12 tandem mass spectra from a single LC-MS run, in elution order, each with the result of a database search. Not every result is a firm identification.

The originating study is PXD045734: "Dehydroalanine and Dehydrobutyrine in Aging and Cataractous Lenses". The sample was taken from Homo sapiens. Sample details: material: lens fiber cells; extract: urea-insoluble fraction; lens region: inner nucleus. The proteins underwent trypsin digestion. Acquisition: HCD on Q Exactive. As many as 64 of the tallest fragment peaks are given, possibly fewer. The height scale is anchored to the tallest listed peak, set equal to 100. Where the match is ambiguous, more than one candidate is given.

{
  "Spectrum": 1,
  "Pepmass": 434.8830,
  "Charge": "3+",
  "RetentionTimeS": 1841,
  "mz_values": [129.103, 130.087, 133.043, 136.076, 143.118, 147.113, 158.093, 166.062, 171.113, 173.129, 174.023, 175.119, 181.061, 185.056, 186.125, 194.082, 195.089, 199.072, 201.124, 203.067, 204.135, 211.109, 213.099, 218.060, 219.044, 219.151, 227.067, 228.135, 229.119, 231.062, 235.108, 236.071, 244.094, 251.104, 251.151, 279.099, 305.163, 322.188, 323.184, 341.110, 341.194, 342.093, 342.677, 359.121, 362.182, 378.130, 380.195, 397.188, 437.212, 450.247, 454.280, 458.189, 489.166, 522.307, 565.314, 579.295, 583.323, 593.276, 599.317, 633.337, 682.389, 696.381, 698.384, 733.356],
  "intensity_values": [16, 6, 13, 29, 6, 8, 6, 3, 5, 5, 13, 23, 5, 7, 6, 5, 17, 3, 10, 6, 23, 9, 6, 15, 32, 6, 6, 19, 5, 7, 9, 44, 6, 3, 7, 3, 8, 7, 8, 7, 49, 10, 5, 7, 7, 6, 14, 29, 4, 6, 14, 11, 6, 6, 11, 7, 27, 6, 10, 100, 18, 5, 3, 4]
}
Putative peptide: none found
Precursor neutral mass: 1301.627 Da

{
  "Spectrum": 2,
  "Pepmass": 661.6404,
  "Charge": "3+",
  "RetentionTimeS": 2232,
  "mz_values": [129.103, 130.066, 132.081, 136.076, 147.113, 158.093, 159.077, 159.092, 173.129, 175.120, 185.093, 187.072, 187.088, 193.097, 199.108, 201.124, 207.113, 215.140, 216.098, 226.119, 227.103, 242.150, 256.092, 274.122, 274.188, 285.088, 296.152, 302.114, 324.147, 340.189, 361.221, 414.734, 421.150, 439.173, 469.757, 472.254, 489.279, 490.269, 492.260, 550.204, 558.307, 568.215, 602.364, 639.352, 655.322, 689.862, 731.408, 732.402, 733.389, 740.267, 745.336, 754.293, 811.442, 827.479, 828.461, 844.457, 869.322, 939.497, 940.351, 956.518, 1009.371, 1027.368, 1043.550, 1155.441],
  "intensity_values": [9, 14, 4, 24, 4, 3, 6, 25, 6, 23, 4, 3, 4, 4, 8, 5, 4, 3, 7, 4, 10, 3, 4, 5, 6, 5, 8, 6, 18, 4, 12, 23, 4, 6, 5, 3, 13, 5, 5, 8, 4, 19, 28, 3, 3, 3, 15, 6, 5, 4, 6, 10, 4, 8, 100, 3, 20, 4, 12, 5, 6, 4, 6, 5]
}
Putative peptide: HWN(deam)EWDASQPQ(deam)LQSVR (98%)
Modifications: deamidation on N3 and deamidation on Q11 | Share of listed intensity explained: 69% | Bonds covered: 14 of 15 | Organism: Homo sapiens | Precursor neutral mass: 1981.899 Da
Peak identities: y7 828.461, y5 602.364, W immonium 159.092, y7^2 414.734, y1 175.120, b6 869.322, b4 568.215, b2 324.147, y6 731.408, y4 489.279, y3 361.221, int PQ(deam) 227.103, b5 754.293, int PQ(deam)-28 199.108, b4-18 550.204, a2 296.152, int SQ 216.098, y2 274.188, int WN(deam) 302.114, int AS 159.077, b3 439.173, y9 1043.550, y8-18^2 469.757, y8 956.518, int QP 226.119, int PQ(deam)L 340.189, y8-17 939.497, y1-17 158.093, int DA 187.072, y4-17 472.254, int LQ 242.150

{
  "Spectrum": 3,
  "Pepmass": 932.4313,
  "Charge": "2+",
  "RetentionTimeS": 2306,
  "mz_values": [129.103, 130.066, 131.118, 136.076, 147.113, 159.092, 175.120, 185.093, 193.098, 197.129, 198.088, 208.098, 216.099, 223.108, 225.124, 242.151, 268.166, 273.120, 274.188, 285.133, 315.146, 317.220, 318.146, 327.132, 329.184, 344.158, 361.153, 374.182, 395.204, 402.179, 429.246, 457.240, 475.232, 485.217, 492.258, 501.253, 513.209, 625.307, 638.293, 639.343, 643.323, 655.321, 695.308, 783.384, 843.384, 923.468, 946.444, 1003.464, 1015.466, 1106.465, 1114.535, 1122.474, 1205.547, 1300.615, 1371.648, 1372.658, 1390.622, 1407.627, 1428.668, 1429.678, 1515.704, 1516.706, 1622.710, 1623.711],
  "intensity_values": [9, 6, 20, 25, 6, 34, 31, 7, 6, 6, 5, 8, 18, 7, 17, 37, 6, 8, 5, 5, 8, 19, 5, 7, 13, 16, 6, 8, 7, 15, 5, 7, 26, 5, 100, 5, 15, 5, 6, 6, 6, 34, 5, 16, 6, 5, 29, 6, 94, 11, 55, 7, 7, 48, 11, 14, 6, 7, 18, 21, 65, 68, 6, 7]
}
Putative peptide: IQSGAW(ox)VC(cam)YQYPGYR (70%)
Precursor neutral mass: 1862.848 Da
Peak identities: y4 492.258, b2 242.151, y5 655.321, W immonium 159.092, y1 175.120, y7 946.444, y4-17 475.232, Y immonium 136.076, int SGA 216.099, b2-17 225.124, int QSGA 344.158, y6 783.384, b3 329.184, y8 1106.465, int QSG 273.120, b5 457.240, y13 iso1 1623.711, y10 1407.627, y9 1205.547, y3 395.204, y5-17 638.293, y13 1622.710, a5 429.246, int SGA-18 198.088, int YPG 318.146

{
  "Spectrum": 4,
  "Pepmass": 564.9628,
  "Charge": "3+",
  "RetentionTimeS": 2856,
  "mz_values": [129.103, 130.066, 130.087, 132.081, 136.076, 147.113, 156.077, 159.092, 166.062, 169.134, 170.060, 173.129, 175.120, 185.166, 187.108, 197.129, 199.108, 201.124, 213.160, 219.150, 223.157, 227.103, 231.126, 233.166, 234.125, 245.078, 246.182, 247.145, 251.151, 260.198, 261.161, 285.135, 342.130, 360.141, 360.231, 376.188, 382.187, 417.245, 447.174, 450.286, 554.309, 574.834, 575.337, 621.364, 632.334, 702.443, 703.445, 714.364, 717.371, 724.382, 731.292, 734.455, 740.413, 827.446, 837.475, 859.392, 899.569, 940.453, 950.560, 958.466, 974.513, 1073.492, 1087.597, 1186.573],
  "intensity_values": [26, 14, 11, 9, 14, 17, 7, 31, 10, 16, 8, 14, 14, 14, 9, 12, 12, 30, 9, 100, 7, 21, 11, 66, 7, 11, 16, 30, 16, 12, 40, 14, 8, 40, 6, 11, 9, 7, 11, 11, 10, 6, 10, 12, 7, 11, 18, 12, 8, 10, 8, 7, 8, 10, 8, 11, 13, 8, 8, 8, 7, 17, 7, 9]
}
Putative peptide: FVIFLDVKHFSPED (99%)
Modifications: none | Share of listed intensity explained: 28% | Bonds covered: 8 of 13 | Organism: Homo sapiens | Precursor neutral mass: 1691.867 Da
Peak identities: a2 219.150, y3 360.141, b2 247.145, y9 1073.492, y4 447.174, int FLD 376.188, y7 859.392, y2-18 245.078, y10 1186.573, y8-18 940.453, y3-18 342.130, y8 958.466, b3 360.231

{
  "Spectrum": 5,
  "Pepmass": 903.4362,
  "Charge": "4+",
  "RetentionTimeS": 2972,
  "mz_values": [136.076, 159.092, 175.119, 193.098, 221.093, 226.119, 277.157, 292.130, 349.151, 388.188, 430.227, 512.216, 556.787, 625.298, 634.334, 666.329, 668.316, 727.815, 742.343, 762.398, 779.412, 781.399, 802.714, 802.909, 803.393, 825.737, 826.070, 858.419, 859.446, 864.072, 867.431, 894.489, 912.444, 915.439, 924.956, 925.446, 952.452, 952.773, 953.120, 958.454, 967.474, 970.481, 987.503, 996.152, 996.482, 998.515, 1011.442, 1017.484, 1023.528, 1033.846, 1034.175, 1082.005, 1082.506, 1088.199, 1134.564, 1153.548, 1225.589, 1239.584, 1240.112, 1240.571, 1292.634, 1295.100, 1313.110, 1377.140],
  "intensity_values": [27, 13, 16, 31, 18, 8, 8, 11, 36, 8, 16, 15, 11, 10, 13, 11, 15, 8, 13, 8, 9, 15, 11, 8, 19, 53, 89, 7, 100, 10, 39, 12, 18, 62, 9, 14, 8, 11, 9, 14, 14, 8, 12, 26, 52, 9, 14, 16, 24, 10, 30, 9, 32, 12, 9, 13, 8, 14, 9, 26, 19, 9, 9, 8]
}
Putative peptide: GYQYLLEPGDFRHWN(deam)EWGAFQPQMQSLRR (20%) or GYQYLLEPGDFRHWNEWGAFQ(deam)PQMQSLRR (10%)
Precursor neutral mass: 3609.716 Da
Peak identities for the leading candidate: y19^3 iso1 826.070, y22^3 915.439, y19^3 825.737, y24^3 iso1 996.482, b7 867.431, b3 349.151, a2 193.098, y25^3 iso1 1034.175, Y immonium 136.076, y24^3 996.152, b2 221.093, y1 175.119, b4 512.216, y23^3 958.454, W immonium 159.092, y26^3 1088.199, y25^3 1033.846, b5 625.298, y20^3 864.072, y15^2 924.956, y8-17 998.515, y13^2 802.909, y14-18^2 858.419

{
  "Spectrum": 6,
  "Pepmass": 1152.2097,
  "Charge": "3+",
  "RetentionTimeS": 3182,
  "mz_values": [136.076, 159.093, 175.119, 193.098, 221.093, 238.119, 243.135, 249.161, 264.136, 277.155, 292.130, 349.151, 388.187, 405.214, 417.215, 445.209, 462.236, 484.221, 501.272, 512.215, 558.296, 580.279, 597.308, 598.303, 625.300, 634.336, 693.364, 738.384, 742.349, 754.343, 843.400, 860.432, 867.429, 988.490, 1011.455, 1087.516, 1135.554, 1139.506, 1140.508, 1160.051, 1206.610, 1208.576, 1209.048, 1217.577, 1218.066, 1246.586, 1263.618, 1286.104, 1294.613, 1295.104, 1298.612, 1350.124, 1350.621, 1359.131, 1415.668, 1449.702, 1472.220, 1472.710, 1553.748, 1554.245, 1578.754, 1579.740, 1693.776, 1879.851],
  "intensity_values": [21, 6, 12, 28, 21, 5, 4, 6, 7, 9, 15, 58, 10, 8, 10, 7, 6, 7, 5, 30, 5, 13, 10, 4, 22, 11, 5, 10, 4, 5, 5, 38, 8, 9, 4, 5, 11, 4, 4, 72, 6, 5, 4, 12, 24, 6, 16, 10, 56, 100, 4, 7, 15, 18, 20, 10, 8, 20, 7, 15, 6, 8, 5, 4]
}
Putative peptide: GYQYLLEPGDFRHWNEWGAFQPQ(deam)MQSLR (90%) or GYQYLLEPGDFRHWNEWGAFQPQMQ(deam)SLR (5%)
Modifications: deamidation on Q23 | Share of listed intensity explained: 81% | Bonds covered: 15 of 27 | Organism: Homo sapiens | Precursor neutral mass: 3453.607 Da
Peak identities for the leading candidate: y21^2 iso1 1295.104, y18^2 1160.051, b3 349.151, y21^2 1294.613, y7 860.432, b4 512.215, a2 193.098, b5 625.300, Y immonium 136.076, b2 221.093, y24^2 iso1 1472.710, y23^2 1415.668, y22^2 1359.131, y11 1263.618, y22-17^2 1350.621, y25^2 iso1 1554.245, int YQ 292.130, y1 175.119, y9 1135.554, y5 634.336, a5 597.308, b6 738.384, y12 1449.702, int YL 277.155, y8 988.490, int QYL 405.214, y24^2 1472.220, b7 867.429, a4 484.221, int YQ-28 264.136, y25^2 1553.748, y22-18^2 1350.124, int YL-28 249.161, y13 1578.754, W immonium 159.093, y11-17 1246.586, y7-17 843.400, int LE 243.135, y19-17^2 1209.048

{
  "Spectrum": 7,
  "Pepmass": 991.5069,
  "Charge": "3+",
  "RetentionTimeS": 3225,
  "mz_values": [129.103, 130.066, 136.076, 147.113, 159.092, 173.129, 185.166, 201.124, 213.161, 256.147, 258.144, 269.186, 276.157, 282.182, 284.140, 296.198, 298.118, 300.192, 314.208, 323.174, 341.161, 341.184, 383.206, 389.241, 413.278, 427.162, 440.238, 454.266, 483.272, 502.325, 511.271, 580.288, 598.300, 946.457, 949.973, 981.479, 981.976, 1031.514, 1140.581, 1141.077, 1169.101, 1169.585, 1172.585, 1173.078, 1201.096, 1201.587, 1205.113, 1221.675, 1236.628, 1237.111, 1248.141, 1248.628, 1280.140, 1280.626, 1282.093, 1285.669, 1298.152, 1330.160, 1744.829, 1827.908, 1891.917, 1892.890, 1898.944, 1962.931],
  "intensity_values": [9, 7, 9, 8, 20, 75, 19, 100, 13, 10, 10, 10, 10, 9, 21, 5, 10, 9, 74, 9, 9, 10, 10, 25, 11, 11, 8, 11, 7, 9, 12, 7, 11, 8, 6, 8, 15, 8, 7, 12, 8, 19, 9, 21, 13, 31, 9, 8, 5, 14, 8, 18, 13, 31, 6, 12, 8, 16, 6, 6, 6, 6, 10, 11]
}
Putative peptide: SIIVSAGPWVAFEQSN(deam)FRGEM(ox)FILEK (60%) or SIIVSAGPWVAFEQ(deam)SNFRGEM(ox)FILEK (35%)
Organism: Homo sapiens | Precursor neutral mass: 2971.499 Da
Peak identities for the leading candidate: b2 201.124, a2 173.129, b3 314.208, y20^2 1201.587, y22^2 1280.626, y3 389.241, int PW 284.140, y19^2 1173.078, W immonium 159.092, y20-64^2 1169.585, int IV-28 185.166, y22-64^2 1248.628, y23^2 1330.160, y16^2 981.976, y21^2 1237.111, int IV 213.161, y10 1285.669, y19-64^2 1141.077, b4 413.278, y16 1962.931, y2 276.157, y2-18 258.144, y16-64 1898.944, int PW-28 256.147, y1-18 129.103, int IVS-18 282.182, int GPW 341.161, int IVS 300.192, y21-64^2 1205.113, y4 502.325, y15^2 946.457, y10-64 1221.675, y1 147.113, y23-64^2 1298.152, y17^2 1031.514, y2-17^2 130.066, y15-64 1827.908, y15 1891.917, y16-64^2 949.973, y14 1744.829, b3-18 296.198

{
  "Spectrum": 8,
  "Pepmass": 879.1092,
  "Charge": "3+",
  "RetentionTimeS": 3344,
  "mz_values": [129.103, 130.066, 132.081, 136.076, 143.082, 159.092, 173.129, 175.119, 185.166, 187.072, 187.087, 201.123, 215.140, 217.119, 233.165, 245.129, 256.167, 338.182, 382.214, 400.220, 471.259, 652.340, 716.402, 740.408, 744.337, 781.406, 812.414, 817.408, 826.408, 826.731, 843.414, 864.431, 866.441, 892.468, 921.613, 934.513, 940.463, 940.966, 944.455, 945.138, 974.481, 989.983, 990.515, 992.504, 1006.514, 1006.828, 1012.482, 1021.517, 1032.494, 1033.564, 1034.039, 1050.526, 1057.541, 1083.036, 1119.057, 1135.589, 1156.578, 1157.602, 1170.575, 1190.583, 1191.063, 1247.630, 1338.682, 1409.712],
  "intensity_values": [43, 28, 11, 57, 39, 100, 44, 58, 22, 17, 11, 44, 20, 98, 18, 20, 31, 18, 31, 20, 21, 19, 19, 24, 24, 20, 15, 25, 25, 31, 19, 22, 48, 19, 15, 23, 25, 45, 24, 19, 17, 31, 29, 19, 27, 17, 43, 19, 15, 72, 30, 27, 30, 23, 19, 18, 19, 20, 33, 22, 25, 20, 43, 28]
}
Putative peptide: (carb)-VLSGAWVGFEHAGFQGQQYILER (40%)
Precursor neutral mass: 2634.306 Da
Peak identities: W immonium 159.092, y1 175.119, Y immonium 136.076, y16^2 iso1 940.966, y11 1338.682, b1 143.082, y17^2 989.983, b4-18 382.214, b2 256.167, y12 1409.712, y16^2 940.463, y18^2 1083.036, y21^2 1190.583, b5 471.259, b4 400.220

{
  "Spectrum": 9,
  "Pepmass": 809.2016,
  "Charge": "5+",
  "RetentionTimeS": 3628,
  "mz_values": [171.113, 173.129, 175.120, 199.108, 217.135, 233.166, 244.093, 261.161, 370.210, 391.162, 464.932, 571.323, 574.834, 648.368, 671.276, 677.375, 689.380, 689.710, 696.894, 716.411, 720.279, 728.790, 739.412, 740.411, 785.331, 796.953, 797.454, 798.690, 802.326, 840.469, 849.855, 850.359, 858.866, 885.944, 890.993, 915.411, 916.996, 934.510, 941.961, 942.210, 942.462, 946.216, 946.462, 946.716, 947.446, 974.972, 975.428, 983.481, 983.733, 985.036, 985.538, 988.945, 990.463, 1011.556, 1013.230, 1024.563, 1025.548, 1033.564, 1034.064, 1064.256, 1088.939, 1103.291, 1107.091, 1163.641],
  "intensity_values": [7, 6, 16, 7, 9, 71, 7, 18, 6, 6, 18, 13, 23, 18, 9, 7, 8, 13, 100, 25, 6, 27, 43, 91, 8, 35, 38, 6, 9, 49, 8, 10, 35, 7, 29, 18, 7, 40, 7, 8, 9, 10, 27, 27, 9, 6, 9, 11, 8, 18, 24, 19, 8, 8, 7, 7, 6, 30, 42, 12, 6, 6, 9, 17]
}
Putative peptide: LFDQFFGEHLLESDLFPTSTSLSPFYLRPPSFLR plus a calcium ion in place of two protons (+37.947 Da), site not determined (40%)
Precursor neutral mass: 4040.972 Da
Peak identities: y11^2 696.894, y12^2 740.411, a2 233.166, y14^2 840.469, y18^2 iso1 1034.064, y16^2 934.510, y13^2 iso1 797.454, b14^2 858.866, y13^2 796.953, y18^2 1033.564, y15^2 890.993, y6 716.411, y17^2 iso1 985.538, y9^2 574.834, b16^2 988.945, b2 261.161, y10^2 648.368, y17^2 985.036, y11^3 464.932, b15^2 915.411, y20^2 1163.641, y1 175.120, y18^3 iso1 689.710, b14-17^2 850.359, y19^2 1107.091, y18^3 689.380, b14-18^2 849.855, int PT-28 171.113, y18-18^2 1024.563, int PT 199.108, int PFYLR 677.375

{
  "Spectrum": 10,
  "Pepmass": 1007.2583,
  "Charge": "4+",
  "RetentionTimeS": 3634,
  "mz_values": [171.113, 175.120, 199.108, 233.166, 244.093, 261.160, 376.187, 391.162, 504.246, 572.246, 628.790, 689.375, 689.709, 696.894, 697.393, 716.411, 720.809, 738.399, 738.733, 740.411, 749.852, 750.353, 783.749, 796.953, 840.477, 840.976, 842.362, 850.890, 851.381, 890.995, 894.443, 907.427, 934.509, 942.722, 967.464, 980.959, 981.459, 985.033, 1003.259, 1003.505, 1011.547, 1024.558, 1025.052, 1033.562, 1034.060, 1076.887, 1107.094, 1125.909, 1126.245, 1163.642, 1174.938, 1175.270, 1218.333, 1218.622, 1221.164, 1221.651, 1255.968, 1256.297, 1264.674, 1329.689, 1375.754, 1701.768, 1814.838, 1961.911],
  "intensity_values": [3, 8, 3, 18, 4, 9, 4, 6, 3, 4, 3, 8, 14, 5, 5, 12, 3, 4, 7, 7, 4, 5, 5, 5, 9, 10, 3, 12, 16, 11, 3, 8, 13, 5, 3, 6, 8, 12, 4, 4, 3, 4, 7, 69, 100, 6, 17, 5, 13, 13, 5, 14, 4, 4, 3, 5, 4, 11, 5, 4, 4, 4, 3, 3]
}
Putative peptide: LFDQFFGEHLLESDLFPTSTSLSPFYLRPPSFLR + a sodium ion in place of a proton (+21.982 Da) (site open) (90%)
Organism: Homo sapiens | Precursor neutral mass: 4025.004 Da
Peak identities: y18^2 iso1 1034.060, y18^2 1033.562, a2 233.166, y19^2 1107.094, y30^3 iso1 1175.270, y18^3 iso1 689.709, y20^2 1163.642, y16^2 934.509, y29^3 iso1 1126.245, y17^2 985.033, y6 716.411, b14^2 850.890, y32^3 iso1 1256.297, y15^2 890.995, y14^2 iso1 840.976, b2 261.160, y14^2 840.477, b15^2 907.427, y18^3 689.375, y1 175.120, b16^2 iso1 981.459, y12^2 740.411, y19^3 iso1 738.733, y18-17^2 1025.052, y28^3 1076.887, int FDQ 391.162, b16^2 980.959, y30^3 1174.938, y29^3 1125.909, y22^2 1264.674, y13^2 796.953, b12^2 iso1 750.353, y11^2 iso1 697.393, y11^2 696.894, b3 376.187, int DQ 244.093, y19^3 738.399, y32^3 1255.968, b12^2 749.852, b9^2 572.246, y18-18^2 1024.558, y11-17 1375.754, b10^2 628.790, int PT 199.108, b14-17^2 842.362, b4 504.246, int PT-28 171.113

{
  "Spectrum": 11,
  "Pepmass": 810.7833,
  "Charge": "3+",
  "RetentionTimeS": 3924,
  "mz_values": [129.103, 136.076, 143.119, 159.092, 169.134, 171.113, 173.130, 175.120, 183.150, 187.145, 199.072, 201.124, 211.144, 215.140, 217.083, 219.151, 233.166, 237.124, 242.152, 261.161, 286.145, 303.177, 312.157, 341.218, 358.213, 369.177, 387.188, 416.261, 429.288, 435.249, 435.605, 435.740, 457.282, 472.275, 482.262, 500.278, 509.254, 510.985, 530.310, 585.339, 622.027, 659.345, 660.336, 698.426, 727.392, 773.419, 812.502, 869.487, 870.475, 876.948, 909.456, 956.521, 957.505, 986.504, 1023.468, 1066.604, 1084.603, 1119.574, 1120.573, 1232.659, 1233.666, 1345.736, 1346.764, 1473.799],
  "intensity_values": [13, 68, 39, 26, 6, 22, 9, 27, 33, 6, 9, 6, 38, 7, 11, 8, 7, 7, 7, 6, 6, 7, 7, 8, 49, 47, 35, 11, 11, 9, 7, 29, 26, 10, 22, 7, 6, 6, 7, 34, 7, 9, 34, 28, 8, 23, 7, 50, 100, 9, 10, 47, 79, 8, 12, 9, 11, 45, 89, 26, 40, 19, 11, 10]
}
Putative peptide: GLN(deam)TIPLFVQLLYSPIEN(deam)IQR (95%)
Modifications: deamidation on N3 and deamidation on N18 | Share of listed intensity explained: 71% | Bonds covered: 14 of 20 | Organism: Homo sapiens | Precursor neutral mass: 2429.328 Da
Peak identities: y7 870.475, y9 1120.573, y8 957.505, Y immonium 136.076, int PLF 358.213, b4-18 369.177, y10 1233.666, a2 143.119, int IP 211.144, b4 387.188, int PLFVQ 585.339, y5 660.336, int IP-28 183.150, y7^2 435.740, int PLFVQL 698.426, y1 175.120, int PLFV 457.282, y6 773.419, b5-18 482.262, b2 171.113, y3 416.261, int N(deam)T 217.083, y11 1346.764, b10 1084.603, int N(deam)T-18 199.072, b10-18 1066.604, int VQL 341.218, int QL 242.152, b5 500.278, int TI 215.140, int LF-28 233.166, y2 303.177, b3 286.145, int LF 261.161, int TI-28 187.145

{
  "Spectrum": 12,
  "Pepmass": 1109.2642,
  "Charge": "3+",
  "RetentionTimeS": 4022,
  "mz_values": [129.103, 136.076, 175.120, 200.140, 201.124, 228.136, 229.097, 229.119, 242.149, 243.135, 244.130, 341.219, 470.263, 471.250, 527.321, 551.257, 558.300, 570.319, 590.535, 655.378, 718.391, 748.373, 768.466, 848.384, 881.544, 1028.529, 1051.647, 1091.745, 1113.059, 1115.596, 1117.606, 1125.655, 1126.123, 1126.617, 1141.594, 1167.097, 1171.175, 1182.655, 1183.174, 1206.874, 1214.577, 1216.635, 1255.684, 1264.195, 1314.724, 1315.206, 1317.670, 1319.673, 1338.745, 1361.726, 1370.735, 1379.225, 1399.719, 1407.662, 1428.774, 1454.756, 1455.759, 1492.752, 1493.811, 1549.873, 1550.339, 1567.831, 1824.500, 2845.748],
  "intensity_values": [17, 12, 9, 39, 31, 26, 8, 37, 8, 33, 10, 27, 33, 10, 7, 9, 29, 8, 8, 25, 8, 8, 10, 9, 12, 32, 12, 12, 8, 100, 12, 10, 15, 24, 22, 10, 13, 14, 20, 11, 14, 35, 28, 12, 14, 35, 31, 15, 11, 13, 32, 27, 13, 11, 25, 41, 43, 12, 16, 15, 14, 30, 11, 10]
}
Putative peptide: NLLEVQ(deam)TYISILQ(deam)QIIHTTPPASIVTSGMR (55%) or NLLEVQ(deam)TYISILQQ(deam)IIHTTPPASIVTSGMR (40%)
Organism: Homo sapiens | Precursor neutral mass: 3324.771 Da
Peak identities for the leading candidate: y11 1115.596, y14 iso1 1455.759, y14 1454.756, a2 200.140, int EV 229.119, y12 1216.635, int LE 243.135, b4 470.263, b12-18 1370.735, y13 1317.670, int IS 201.124, y15 1567.831, y11^2 558.300, y23-17^2 1255.684, b3 341.219, y25^2 1379.225, b2 228.136, y26^2 1428.774, y21^2 iso1 1126.617, y21^2 1126.123, y22^2 1182.655, y24^2 1314.724, Y immonium 136.076, y23^2 1264.195, y21-17^2 1117.606, b24^2 1338.745, int LEVQ(deam) 471.250, y5 551.257, y1 175.120